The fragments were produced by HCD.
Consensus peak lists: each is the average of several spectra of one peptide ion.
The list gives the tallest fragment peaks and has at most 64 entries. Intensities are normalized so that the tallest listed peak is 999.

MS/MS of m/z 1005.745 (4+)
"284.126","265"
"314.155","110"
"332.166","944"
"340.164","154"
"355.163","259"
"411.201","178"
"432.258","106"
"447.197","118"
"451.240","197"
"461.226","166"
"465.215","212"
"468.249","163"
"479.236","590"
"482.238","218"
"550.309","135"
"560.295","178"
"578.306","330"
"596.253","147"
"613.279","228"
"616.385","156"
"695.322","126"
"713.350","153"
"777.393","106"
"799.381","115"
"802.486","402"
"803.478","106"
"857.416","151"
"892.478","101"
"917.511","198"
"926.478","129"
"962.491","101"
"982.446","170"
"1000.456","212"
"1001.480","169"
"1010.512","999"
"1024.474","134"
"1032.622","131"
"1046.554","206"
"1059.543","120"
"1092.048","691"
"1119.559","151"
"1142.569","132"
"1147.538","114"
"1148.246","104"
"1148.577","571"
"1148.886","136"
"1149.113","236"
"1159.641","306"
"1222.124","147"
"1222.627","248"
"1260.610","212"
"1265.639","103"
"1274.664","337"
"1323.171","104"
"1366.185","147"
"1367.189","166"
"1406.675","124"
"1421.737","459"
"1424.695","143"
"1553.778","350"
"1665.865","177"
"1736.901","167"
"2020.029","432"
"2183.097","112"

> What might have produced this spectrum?
1) SMLFVPGANAAMVSNSFIYPADALMFDLEDSVALREK [99%]

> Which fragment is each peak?
int PAD: 284.13
b3-H2O: 314.16
b3: 332.17
int PGAN: 340.16
int PADA: 355.16
int PGANA: 411.20
y3: 432.26
int YPAD: 447.20
a4: 451.24
b4-H2O: 461.23
int PADAL: 468.25
b4: 479.24
int PGANAA: 482.24
a5: 550.31
b5-H2O: 560.30
b5: 578.31
y5: 616.39
y7: 802.49
y7 isotope: 803.48
y8: 917.51
y16++: 926.48
y18++: 1010.51
y9: 1046.55
b11: 1059.54
y19++: 1092.05
y32+++: 1148.25
y20++: 1148.58
y10: 1159.64
y21++: 1222.12
y21++ isotope: 1222.63
y22++: 1265.64
y11: 1274.66
y24++: 1366.19
y12: 1421.74
y14: 1665.87
y15: 1736.90
y18: 2020.03
y19: 2183.10

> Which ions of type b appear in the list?
b3, b4, b5 and b11.